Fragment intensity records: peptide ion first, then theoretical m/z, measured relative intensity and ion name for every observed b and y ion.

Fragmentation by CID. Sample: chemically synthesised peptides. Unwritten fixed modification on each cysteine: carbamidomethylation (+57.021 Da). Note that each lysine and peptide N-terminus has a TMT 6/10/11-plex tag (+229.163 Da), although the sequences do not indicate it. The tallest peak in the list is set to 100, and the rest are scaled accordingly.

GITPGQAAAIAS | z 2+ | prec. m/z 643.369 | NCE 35
400.276=14.3 "b2"|501.323=28.6 "b3"|
598.376=14.3 "b4"|631.341=14.3 "y7"|
783.456=14.3 "b6"|785.415=28.6 "y9"|
886.463=28.6 "y10"|925.530=28.6 "b8"|
996.568=100.0 "b9"

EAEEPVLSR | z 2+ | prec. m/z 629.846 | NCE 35
262.151=2.0 "y2"|359.213=23.0 "b1"|
375.235=4.0 "y3"|430.250=9.0 "b2"|
559.292=45.0 "b3"|571.356=100.0 "y5"|
688.335=95.0 "b4"|700.399=26.0 "y6"|
785.388=5.0 "b5"|829.441=9.0 "y7"|
884.456=30.0 "b6"|900.479=27.0 "y8"|
997.540=18.0 "b7"|1084.572=13.0 "b8"

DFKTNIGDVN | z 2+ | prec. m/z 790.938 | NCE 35
345.197=6.0 "b1"|532.811=9.0 "b5^2+"|
545.309=2.0 "y8^2+"|589.353=10.0 "b6^2+"|
617.863=5.0 "b7^2+"|618.843=2.0 "y9^2+"|
675.377=100.0 "b8^2+"|724.911=42.0 "b9^2+"|
732.352=1.0 "y7"|849.523=2.0 "b3"|
950.571=1.0 "b4"|1064.614=2.0 "b5"|
1177.698=1.0 "b6"|1236.679=3.0 "y9"

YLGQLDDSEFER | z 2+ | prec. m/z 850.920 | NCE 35
393.234=24.0 "b1"|451.230=16.0 "y3"|
505.725=1.0 "y8^2+"|506.318=18.0 "b2"|
563.339=9.0 "b3"|580.273=4.0 "y4"|
667.305=100.0 "y5"|691.398=20.0 "b4"|
782.332=59.0 "y6"|804.482=13.0 "b5"|
897.358=10.0 "y7"|919.509=54.0 "b6"|
1010.443=9.0 "y8"|1034.536=85.0 "b7"|
1121.568=7.0 "b8"|1138.501=4.0 "y9"|
1195.523=31.0 "y10"|1250.610=20.0 "b9"|
1308.607=24.0 "y11"|1397.679=5.0 "b10"|
1526.721=16.0 "b11"

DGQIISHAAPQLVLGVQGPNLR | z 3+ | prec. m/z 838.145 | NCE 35
345.197=2.0 "b1"|477.280=10.0 "y9^2+"|
490.772=30.0 "b7^2+"|499.299=8.0 "y4"|
526.814=64.0 "y10^2+"|530.277=7.0 "b3"|
556.320=31.0 "y5"|561.809=59.0 "b9^2+"|
610.335=4.0 "b10^2+"|643.361=13.0 "b4"|
674.365=38.0 "b11^2+"|684.379=23.0 "y6"|
695.912=25.0 "y13^2+"|731.430=73.0 "y14^2+"|
756.445=23.0 "b5"|766.949=14.0 "y15^2+"|
780.441=100.0 "b13^2+"|783.447=16.0 "y7"|
840.469=4.0 "y8"|843.477=15.0 "b6"|
865.494=33.0 "b15^2+"|878.995=4.0 "y17^2+"|
915.028=25.0 "b16^2+"|935.536=1.0 "y18^2+"|
953.553=50.0 "y9"|979.057=37.0 "b17^2+"|
980.536=19.0 "b7"|992.079=1.0 "y19^2+"|
1007.568=13.0 "b18^2+"|1051.573=15.0 "b8"|
1052.621=33.0 "y10"|1056.108=1.0 "y20^2+"|
1084.619=2.0 "y21^2+"|1113.116=3.0 "b20^2+"|
1122.610=54.0 "b9"|1165.705=12.0 "y11"|
1169.658=7.0 "b21^2+"|1293.764=3.0 "y12"|
1390.817=59.0 "y13"|1461.854=9.0 "y14"|
1532.891=4.0 "y15"